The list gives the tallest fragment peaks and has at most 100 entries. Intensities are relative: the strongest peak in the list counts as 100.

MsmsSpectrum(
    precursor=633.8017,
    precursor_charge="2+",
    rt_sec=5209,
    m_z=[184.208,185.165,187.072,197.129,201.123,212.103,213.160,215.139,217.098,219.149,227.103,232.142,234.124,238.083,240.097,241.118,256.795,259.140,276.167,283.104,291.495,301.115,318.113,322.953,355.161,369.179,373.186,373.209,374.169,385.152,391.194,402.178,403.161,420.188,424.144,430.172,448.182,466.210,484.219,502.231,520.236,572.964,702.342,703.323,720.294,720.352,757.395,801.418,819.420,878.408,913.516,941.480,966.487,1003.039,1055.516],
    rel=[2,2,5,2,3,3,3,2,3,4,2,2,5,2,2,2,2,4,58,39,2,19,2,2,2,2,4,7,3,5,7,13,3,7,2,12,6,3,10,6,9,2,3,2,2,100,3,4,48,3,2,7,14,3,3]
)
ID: EGNFVSLEDTR, probability 99%
Calculated monoisotopic mass: 1265.5888 Da
Precursor mass error: +0.0 ppm
Backbone bonds with an ion: 7 of 10
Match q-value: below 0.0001
Organism: Chlorobaculum tepidum
Neutral mass: 1265.589 Da
Stretches of unproven order: E1-G2, S6-L7, T10-R11
Peak labels:
b2 187.07
int(SL) 201.12
y2-NH3 259.14
y2 276.17
b3-H2O 283.10
b3 301.12
y3-H2O 373.19
y3-NH3 374.17
y3 391.19
a4 420.19
b4-H2O 430.17
b4 448.18
y4 520.24
y6-H2O 702.34
y6-NH3 703.32
y6 720.35
y7-H2O 801.42
y7 819.42
y8 966.49

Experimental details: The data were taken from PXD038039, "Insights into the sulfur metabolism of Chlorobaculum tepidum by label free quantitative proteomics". Material from Chlorobaculum tepidum TLS was analysed. Recorded for this sample: material: whole cell lysate; time: 40 hours post incubation. Peptides were produced with trypsin as the protease. Peptides were fragmented with HCD.